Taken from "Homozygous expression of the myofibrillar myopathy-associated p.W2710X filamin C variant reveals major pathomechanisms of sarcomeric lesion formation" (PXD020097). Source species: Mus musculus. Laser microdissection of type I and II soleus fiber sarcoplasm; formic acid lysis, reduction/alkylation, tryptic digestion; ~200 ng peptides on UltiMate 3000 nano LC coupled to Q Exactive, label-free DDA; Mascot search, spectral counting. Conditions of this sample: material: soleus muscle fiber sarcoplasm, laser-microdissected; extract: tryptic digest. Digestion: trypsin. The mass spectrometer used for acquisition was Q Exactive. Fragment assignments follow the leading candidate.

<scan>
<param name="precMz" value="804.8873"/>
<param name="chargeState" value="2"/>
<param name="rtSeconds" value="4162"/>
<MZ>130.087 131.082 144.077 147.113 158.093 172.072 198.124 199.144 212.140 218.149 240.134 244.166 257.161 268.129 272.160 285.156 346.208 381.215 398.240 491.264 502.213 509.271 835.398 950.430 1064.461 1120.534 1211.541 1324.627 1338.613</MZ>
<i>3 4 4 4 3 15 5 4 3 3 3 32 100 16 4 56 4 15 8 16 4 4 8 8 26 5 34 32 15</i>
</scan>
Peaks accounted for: y1 +K at 147.113; y2 +A at 218.149; y4 +C[+57.0215]L at 491.264; y7 +NTE at 835.398; y8 +D at 950.430; y9 +N at 1064.461; y10 +F at 1211.541; y11 +L at 1324.627; b1 +[+57.0215]-N at 172.072; b2 +L at 285.156; b3 +L at 398.240; y1-NH3 at 130.087; b2-NH3 at 268.129; b3-NH3 at 381.215; a1 at 144.077; a2 at 257.161
Best hit: [+57.0215]-NLLFNDNTEC[+57.0215]LAK (confidence 65%)
Observed mass: 1607.760 Da